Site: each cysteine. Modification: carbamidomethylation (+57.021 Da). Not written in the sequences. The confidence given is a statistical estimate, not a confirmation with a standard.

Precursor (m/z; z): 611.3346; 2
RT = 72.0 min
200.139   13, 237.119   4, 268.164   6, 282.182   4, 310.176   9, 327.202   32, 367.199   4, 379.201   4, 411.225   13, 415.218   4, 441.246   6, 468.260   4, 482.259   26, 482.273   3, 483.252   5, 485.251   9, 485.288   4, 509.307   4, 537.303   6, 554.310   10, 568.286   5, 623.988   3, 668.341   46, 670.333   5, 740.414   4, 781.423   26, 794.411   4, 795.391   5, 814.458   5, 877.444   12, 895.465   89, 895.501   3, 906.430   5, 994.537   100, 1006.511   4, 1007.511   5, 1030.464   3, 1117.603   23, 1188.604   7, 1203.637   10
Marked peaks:
a(2): 200.139
y(2): 310.176
b(3): 327.202
y(3): 411.225
b(4): 441.246
y(4): 482.259
internal NLWA: 485.251
b(5)-NH3: 537.303
y(9) 2+: 554.310
y(5): 668.341
b(6): 740.414
y(6): 781.423
b(7)-NH3: 794.411
y(7)-H2O: 877.444
y(7): 895.465
y(8): 994.537
Candidate peptides:
  NLVNLWATYK 99%
Mods: none
Chemical formula: C58H88N14O15
Monoisotopic mass: 1220.6554 Da
Precursor mass error: -0.6 ppm
Backbone bonds with an ion: 8 of 9
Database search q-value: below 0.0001
Neutral mass: 1220.655 Da
Residues the ladder does not order: Y9-K10

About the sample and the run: Taxonomy: Flavobacterium johnsoniae. Conditions of this sample: medium: CYE medium. The digest was prepared with trypsin. Data were collected on timsTOF Pro.